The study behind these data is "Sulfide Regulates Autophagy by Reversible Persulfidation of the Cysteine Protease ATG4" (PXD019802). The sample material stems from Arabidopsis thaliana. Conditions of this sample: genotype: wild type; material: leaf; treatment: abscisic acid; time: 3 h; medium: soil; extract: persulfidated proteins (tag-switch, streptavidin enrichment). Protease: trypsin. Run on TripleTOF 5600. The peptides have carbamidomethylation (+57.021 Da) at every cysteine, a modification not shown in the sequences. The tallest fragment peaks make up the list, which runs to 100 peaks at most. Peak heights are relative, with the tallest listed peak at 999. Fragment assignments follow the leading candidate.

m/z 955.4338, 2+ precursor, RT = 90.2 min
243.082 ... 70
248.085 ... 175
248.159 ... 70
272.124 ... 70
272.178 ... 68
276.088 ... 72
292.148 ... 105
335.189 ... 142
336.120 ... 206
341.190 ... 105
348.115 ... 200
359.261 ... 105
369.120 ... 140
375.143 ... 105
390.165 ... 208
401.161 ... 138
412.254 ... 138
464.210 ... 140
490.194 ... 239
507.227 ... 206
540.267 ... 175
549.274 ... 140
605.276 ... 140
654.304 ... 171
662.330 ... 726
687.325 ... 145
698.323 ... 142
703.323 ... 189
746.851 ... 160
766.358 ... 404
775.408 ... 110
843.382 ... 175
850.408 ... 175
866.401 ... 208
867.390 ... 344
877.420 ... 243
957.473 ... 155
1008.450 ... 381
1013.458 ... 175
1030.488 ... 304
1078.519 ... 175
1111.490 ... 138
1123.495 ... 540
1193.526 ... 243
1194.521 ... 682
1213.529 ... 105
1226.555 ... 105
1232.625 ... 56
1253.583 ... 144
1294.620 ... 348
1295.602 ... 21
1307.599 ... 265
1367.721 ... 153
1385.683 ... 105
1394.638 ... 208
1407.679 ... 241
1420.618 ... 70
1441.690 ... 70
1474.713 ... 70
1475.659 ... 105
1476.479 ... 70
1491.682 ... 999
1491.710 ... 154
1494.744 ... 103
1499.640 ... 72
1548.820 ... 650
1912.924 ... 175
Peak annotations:
y14	1491.682
y6	662.330
y11	1194.521
y10	1123.495
y9	1008.450
y12	1307.599
y8	877.420
y13	1394.638
y12^2	654.304
b7-18	698.323
b4-18	401.161
b14-17	1475.659
b3-18	272.124
Candidates, best first:
#1 TTSEPSLADMTNPFGGER	0.90
Theoretical neutral mass: 1908.8524 Da | Precursor mass error: +0.4 ppm | Intensity explained: 35%